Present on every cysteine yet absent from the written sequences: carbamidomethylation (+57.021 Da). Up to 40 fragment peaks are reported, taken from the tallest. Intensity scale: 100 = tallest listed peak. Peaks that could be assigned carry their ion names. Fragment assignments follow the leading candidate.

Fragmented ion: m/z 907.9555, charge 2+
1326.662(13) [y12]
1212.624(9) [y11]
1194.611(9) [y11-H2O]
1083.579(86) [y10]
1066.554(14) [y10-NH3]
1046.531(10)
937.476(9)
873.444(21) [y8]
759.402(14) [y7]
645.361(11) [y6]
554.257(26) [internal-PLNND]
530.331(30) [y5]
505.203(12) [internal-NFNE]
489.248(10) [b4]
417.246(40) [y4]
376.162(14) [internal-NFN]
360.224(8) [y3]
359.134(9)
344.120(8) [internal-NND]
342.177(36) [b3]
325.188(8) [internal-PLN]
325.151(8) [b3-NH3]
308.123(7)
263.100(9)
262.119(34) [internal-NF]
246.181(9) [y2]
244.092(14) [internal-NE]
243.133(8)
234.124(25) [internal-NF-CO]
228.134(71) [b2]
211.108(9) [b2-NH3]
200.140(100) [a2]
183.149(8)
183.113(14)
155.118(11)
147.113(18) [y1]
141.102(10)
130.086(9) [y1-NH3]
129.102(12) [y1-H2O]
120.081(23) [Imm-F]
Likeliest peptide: NINFNEPLNNDIGNVK
Confidence: almost certain
Modifications: none; Elemental formula: C78H123N23O27; Monoisotopic mass: 1813.8959 Da; Share of listed intensity explained: 88%; Bonds covered: 13 of 15; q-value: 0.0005; Stretches of unproven order: N1-I2, P7-L8

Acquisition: The study's record names Spodoptera frugiperda and Trichoplusia ni. Sample conditions: strain: Sf21; material: cells; extract: tryptic peptides, high pH reversed-phase prefractionated; method: MaxQuant Andromeda peak list, HCD FTMS. Peptides were generated by digestion with trypsin. The peak lists were processed by MaxQuant, which moves fragments of known charge to their 1+ m/z.